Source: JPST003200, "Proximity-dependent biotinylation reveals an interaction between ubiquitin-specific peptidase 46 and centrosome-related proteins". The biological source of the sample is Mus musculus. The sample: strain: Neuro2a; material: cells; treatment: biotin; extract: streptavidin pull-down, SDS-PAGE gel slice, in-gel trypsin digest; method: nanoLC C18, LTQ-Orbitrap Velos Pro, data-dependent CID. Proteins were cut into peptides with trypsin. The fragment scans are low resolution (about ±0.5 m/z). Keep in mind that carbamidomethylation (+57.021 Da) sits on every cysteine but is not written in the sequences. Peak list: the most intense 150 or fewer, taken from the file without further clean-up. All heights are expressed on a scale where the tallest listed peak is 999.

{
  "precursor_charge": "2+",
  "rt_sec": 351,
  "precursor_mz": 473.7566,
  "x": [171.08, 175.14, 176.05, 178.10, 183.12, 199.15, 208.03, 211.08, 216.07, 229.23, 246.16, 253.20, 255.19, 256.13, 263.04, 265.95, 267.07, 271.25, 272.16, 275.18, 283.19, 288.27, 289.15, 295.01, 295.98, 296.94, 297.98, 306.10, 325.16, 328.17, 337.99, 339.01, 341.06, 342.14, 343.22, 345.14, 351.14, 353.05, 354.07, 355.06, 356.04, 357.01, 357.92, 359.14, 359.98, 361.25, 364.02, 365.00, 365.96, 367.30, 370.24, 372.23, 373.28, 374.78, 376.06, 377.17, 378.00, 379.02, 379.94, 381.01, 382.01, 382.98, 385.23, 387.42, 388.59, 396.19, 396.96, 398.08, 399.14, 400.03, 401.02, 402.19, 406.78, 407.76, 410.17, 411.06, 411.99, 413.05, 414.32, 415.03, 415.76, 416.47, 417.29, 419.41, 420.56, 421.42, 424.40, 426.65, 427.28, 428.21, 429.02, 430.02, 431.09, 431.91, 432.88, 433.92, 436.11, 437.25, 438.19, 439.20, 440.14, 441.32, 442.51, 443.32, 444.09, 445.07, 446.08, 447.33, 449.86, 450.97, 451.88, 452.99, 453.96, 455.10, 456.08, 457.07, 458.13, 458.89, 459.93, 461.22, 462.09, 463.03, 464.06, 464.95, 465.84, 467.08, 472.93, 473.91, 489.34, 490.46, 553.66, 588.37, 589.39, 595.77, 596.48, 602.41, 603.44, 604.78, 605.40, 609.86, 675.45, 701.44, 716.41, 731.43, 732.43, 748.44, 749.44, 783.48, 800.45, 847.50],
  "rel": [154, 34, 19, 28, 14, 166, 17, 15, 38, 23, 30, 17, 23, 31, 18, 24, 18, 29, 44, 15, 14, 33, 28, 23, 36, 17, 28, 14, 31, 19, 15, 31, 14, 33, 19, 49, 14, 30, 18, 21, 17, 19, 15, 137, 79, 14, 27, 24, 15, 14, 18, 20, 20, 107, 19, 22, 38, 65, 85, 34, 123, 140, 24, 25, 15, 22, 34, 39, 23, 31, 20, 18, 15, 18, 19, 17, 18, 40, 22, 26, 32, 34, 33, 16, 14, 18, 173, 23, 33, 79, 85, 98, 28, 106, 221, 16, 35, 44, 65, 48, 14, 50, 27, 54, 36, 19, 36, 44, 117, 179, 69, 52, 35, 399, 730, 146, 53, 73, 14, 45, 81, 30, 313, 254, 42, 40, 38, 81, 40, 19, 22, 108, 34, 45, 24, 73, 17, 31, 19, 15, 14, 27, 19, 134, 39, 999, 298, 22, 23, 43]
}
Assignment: VVCNDIVK (probable)
Molecular formula: C40H71N11O13S; Calculated monoisotopic mass: 945.4954 Da; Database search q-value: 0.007; From protein: Sorting nexin-25 (Snx25, Q3ZT31); Taxon: Mus musculus; Stretches of unproven order: C3-I6
Peak identities: 171.08 is a2 | 199.15 is b2 | 246.16 is y2 | 359.14 is b3 or y3 | 374.78 is y6²⁺ | 424.40 is y7²⁺ | 455.10 is b4-H2O | 588.37 is y5 or b5 | 701.44 is b6 | 731.43 is y6-NH3 | 732.43 is y6-NH3 M+1 | 748.44 is y6 | 749.44 is y6 M+1 | 800.45 is b7 | 847.50 is y7